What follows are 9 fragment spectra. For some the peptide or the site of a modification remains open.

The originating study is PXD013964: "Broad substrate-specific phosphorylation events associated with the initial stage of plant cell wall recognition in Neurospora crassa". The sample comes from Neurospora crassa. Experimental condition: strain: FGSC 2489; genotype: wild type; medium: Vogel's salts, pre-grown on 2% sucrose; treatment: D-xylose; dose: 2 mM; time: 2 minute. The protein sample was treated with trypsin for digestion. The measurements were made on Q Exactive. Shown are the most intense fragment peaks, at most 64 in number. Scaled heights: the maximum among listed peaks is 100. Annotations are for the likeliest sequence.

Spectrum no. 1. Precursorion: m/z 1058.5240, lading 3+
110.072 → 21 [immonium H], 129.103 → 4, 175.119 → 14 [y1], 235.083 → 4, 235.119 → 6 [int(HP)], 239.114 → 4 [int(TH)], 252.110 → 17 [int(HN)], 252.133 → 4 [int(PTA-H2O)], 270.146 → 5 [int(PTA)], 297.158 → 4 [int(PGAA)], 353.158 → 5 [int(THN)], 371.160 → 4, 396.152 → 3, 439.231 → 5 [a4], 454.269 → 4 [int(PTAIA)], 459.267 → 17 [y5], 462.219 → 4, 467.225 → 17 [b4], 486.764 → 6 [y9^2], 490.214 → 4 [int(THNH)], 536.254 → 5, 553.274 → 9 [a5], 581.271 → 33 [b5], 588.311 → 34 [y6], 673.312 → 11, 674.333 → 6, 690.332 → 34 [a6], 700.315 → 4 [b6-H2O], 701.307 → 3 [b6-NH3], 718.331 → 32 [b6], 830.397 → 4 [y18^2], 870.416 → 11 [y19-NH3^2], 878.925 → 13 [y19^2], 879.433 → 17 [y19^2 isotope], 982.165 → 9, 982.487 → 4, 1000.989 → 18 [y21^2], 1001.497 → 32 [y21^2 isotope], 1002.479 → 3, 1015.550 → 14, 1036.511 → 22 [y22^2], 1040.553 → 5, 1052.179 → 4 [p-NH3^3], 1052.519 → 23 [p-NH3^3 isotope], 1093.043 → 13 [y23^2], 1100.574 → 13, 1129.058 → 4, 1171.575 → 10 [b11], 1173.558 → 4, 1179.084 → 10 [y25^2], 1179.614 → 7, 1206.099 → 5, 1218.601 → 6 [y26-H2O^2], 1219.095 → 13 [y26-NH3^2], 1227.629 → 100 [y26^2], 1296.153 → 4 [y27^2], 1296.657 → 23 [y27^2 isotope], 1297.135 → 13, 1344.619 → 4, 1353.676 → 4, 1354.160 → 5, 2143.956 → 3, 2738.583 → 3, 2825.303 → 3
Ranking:
  VETHNHPTAIAPFPGAATGSGGEIRDEGAVGR at M+2: 0.90
Precursor neutral mass: 3172.550 Da (M+2 peak)

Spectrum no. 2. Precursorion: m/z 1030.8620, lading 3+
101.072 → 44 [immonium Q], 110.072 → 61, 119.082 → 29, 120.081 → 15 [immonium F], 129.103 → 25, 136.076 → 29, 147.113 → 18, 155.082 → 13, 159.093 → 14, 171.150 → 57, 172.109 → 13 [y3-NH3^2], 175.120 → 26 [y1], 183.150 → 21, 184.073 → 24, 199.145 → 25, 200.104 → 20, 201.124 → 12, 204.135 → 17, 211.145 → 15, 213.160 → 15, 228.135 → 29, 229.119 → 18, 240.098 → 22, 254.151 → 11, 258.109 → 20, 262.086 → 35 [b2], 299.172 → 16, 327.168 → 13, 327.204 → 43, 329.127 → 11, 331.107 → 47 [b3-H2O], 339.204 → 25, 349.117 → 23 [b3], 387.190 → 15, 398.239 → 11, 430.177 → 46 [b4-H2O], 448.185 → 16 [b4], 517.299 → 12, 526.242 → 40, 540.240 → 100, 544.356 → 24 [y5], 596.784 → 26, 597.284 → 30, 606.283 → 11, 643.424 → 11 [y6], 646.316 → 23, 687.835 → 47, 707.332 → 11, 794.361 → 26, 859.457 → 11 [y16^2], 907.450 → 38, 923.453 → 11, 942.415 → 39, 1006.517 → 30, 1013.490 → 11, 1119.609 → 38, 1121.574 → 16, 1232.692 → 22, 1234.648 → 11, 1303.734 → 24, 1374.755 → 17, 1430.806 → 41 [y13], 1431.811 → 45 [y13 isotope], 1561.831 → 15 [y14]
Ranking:
  TC[+57.0215]SVIVEPIQGEGGVMPATEEFLVALGKR at M+3: 0.55
  TC[+57.0215]SVIVEPIQ[+0.9840]GEGGVMPATEEFLVALGKR at M+2: 0.35
Deamidation and a 13C precursor both add about 1 Da.
Precursor neutral mass: 3089.564 Da (M+3 peak)

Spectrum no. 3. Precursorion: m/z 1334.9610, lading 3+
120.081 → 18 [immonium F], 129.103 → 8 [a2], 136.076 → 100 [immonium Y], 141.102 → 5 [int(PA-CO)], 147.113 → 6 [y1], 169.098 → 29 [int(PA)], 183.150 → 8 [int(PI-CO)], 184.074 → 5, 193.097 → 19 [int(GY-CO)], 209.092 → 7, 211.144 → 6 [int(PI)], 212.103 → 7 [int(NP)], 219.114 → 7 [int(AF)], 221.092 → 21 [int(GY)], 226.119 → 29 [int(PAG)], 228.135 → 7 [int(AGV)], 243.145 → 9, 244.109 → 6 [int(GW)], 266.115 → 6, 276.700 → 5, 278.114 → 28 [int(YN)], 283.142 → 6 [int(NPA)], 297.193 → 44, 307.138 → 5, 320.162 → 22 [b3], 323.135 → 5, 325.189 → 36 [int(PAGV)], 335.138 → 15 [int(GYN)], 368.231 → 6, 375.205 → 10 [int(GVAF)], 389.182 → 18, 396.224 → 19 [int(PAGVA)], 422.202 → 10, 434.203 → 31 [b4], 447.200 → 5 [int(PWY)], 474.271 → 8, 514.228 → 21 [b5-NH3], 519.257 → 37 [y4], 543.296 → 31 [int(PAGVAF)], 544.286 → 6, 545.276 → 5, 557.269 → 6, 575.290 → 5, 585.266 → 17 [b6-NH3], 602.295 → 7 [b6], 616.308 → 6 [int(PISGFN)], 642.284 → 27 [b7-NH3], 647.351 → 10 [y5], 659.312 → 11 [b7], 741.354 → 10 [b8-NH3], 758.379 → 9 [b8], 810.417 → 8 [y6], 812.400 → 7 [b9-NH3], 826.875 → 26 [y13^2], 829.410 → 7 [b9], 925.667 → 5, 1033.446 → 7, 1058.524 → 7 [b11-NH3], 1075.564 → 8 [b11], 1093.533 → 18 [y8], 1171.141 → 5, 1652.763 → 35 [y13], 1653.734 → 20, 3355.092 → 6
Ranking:
  VGYNPAGVAFVPISGFNGDNMLEPSTNC[+57.0215]PWYKGWEK at M+1: 0.60
  VGYNPAGVAFVPISGFN[+0.9840]GDNMLEPSTNC[+57.0215]PWYKGWEK: 0.25
  VGYNPAGVAFVPISGFNGDN[+0.9840]MLEPSTNC[+57.0215]PWYKGWEK: 0.05
Deamidation and a 13C precursor both add about 1 Da.
Precursor neutral mass: 4001.861 Da (M+1 peak)

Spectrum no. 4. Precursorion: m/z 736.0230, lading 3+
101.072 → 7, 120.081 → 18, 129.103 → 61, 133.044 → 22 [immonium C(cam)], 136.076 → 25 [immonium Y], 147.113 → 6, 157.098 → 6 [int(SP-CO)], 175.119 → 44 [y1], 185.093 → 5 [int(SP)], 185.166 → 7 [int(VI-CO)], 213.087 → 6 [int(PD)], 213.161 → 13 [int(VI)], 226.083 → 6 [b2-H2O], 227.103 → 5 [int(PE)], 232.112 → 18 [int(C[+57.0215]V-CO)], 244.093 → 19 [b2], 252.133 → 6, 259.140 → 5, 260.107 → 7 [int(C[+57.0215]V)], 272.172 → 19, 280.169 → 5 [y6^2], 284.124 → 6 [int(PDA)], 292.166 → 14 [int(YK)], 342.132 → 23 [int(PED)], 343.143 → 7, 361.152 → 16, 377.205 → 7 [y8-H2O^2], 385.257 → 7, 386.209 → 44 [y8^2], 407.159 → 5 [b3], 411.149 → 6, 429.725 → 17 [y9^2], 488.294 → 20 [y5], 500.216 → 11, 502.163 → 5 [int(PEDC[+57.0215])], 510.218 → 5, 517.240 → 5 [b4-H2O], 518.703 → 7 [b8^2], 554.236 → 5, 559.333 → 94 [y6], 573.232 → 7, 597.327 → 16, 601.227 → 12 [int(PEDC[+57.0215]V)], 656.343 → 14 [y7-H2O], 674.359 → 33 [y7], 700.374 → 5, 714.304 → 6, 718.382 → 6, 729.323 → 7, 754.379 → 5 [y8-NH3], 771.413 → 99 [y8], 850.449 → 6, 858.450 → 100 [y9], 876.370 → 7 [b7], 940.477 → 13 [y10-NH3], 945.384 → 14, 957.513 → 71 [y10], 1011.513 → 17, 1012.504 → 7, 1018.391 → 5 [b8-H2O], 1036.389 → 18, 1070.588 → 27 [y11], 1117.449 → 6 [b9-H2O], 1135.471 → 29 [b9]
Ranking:
  ENYKPEDC[+57.0215]VIVSPDAGGAKR at M+1: 0.99
Precursor neutral mass: 2205.047 Da (M+1 peak)

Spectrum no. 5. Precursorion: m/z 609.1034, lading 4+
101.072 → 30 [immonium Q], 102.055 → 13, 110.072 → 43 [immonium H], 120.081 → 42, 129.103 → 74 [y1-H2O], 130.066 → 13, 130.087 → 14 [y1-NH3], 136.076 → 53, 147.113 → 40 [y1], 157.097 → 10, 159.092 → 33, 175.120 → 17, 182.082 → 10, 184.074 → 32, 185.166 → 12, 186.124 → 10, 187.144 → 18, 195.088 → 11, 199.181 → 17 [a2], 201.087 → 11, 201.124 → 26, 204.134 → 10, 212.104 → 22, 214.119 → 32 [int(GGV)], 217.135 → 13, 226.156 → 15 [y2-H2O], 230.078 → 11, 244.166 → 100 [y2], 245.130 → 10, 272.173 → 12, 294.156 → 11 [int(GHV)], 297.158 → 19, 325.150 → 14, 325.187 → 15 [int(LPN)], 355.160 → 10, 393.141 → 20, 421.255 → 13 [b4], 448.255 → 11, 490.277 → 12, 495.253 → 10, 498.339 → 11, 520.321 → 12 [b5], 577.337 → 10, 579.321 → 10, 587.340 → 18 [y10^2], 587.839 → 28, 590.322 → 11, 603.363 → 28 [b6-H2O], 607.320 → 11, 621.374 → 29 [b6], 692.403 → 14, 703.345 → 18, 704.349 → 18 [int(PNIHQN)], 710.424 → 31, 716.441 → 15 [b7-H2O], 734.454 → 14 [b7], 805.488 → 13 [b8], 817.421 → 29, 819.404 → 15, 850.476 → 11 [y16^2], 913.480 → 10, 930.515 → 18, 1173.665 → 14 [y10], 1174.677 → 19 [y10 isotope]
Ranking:
  LLGHVTIAQ[+0.9840]GGVLPNIHQNLLPK: 0.30
  LLGHVTIAQGGVLPNIHQN[+0.9840]LLPK: 0.20
  LLGHVTIAQGGVLPNIHQ[+0.9840]NLLPK: 0.20
  LLGHVTIAQGGVLPN[+0.9840]IHQNLLPK: 0.10
The fragments leave the site open.
Precursor neutral mass: 2432.384 Da

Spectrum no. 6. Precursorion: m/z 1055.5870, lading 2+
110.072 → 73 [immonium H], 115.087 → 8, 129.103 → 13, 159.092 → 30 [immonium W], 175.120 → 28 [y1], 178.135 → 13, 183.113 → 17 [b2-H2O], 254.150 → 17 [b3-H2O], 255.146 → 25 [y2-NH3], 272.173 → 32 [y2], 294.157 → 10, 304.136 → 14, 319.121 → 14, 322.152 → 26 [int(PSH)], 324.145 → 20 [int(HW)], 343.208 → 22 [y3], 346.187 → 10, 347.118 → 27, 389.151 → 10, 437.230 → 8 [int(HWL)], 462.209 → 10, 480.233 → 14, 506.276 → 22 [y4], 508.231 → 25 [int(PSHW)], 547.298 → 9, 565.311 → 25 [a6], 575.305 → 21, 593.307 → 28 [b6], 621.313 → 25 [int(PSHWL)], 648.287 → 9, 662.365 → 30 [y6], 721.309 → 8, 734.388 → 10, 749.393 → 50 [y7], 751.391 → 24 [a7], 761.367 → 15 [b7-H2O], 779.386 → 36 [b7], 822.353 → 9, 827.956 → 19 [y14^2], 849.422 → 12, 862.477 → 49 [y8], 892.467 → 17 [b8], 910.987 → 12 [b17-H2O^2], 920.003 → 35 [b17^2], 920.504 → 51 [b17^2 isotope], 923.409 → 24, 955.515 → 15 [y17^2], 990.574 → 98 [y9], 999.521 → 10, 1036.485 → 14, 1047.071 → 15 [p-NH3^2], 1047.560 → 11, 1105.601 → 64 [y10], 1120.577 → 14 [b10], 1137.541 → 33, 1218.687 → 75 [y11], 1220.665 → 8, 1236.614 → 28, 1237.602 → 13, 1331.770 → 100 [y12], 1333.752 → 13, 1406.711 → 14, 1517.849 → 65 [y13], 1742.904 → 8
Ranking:
  LSAPSHWLLDKLSGVYAPR: 0.90
Precursor neutral mass: 2109.159 Da

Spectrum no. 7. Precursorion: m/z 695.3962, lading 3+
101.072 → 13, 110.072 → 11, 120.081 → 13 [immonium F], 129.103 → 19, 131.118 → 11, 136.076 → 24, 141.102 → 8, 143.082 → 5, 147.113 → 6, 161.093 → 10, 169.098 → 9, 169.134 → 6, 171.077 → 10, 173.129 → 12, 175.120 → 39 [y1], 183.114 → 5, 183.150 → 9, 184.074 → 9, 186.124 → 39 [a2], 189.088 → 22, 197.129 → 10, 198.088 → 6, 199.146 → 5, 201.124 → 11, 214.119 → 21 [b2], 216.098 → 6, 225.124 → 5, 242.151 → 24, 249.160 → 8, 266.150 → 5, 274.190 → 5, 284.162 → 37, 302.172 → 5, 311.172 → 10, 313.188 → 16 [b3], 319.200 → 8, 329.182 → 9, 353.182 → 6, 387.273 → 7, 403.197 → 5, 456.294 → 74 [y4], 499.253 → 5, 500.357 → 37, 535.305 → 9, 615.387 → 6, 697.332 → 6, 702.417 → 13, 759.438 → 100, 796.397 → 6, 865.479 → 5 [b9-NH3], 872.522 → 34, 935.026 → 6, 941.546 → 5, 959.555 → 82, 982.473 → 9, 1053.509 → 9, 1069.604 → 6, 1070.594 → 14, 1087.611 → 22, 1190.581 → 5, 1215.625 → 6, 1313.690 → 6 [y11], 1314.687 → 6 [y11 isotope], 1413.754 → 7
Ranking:
  NVVVLAATNRPDFLDPAIR at M+3: 0.20
  NVVVLAATN[+0.9840]RPDFLDPAIR at M+2: 0.05
Deamidation and a 13C precursor both add about 1 Da.
Precursor neutral mass: 2083.167 Da (M+3 peak)

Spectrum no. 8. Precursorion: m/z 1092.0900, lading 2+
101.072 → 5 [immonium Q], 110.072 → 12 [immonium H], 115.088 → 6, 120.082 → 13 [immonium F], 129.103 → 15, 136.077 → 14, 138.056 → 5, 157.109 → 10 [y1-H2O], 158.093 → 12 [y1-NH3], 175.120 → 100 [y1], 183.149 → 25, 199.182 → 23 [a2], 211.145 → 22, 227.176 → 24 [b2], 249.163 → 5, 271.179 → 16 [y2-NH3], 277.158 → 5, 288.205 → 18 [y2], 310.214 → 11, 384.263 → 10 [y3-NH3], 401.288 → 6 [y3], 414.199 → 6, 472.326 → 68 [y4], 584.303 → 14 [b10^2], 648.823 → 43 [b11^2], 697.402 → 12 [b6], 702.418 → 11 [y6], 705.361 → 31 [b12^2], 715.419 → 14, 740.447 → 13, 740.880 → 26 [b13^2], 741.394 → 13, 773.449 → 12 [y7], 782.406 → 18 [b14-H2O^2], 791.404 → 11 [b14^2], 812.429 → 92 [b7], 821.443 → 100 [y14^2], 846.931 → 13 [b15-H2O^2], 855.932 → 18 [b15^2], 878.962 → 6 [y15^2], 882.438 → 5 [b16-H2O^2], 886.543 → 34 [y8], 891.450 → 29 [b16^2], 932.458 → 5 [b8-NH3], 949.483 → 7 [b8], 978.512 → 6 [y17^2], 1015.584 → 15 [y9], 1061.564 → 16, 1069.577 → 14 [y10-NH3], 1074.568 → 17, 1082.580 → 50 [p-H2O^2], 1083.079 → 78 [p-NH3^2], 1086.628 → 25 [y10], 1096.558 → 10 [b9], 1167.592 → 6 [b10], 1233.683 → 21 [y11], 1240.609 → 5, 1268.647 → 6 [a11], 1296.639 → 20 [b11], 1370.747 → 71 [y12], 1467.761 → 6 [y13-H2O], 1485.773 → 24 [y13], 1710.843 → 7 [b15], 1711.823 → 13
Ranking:
  ILAQDRDHFAELATEAILR at M+1: 0.99
Precursor neutral mass: 2182.165 Da (M+1 peak)

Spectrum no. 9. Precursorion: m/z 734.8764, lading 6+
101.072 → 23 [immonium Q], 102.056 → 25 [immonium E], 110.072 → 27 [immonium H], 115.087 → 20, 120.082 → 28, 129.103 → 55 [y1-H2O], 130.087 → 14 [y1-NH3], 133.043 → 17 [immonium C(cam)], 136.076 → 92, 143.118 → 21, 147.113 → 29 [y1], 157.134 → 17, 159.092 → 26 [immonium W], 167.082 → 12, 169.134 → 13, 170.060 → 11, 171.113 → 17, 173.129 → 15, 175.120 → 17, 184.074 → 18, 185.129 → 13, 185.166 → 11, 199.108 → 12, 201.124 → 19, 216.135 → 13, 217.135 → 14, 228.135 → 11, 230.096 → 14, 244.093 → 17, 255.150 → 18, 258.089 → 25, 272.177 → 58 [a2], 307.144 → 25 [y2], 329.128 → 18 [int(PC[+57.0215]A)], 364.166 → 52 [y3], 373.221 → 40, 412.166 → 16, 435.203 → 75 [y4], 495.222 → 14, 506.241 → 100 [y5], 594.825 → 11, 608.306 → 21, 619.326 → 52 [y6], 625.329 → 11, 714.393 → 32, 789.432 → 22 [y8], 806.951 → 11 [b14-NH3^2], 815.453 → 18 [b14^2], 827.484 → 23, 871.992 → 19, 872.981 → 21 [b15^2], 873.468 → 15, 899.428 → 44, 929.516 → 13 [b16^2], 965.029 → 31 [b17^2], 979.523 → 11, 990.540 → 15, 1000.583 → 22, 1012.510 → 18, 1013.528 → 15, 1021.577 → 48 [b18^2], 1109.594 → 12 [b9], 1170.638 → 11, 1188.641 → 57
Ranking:
  WIEGARPWLHVGKVDIALPC[+57.0215]ATQNEVSKEEAEGLLAAGC[+57.0215]K at M+1: 0.65
  WIEGARPWLHVGKVDIALPC[+57.0215]ATQN[+0.9840]EVSKEEAEGLLAAGC[+57.0215]K: 0.20
Deamidation and a 13C precursor both add about 1 Da.
Precursor neutral mass: 4403.215 Da (M+1 peak)